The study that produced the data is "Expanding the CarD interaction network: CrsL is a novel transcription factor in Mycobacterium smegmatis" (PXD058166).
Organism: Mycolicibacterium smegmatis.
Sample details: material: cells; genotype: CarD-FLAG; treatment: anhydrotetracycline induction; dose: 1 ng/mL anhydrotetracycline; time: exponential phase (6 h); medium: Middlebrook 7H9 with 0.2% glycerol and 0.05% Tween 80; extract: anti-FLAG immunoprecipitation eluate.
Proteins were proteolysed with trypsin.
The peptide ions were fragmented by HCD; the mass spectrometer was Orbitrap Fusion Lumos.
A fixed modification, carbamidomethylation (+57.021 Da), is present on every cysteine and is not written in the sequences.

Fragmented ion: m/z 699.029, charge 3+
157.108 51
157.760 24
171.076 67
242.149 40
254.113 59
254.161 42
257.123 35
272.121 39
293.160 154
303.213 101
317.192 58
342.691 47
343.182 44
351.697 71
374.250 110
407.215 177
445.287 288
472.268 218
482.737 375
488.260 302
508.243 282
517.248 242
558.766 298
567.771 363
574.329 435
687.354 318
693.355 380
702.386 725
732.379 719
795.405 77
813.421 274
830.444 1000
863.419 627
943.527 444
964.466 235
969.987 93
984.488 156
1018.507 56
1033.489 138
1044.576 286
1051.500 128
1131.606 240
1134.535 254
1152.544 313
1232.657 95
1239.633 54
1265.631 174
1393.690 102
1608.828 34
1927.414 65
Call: RPYAPFMTSTLQQEAARK [secure]
Modified residues: none; Chemical formula: C92H147N27O27S; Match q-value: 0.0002; Taxon: Mycolicibacterium smegmatis; Neutral mass: 2094.065 Da; Stretches of unproven order: Y3-A4, R17-K18
Labelled peaks: 303.213: y2, 374.250: y3, 445.287: y4, 574.329: y5, 702.386: y6, 351.697: y6 2+, 830.444: y7, 943.527: y8, 472.268: y8 2+, 1044.576: y9, 1131.606: y10, 1232.657: y11, 969.987: y17 2+, 254.161: b2, 488.260: b4, 293.160: b5 2+, 732.379: b6, 863.419: b7, 964.466: b8, 482.737: b8 2+, 1051.500: b9, 1152.544: b10, 1265.631: b11, 1393.690: b12, 342.691: y6-H2O 2+, 343.182: y6-NH3 2+, 813.421: y7-NH3, 407.215: y7-NH3 2+, 795.405: y14-H2O 2+, 1033.489: b9-H2O, 517.248: b9-H2O 2+, 1134.535: b10-H2O, 567.771: b10-H2O 2+, 693.355: parent-NH3 3+, 242.149: internal LQ, 254.113: internal EAA-H2O, 257.123: internal QQ, 272.121: internal EAA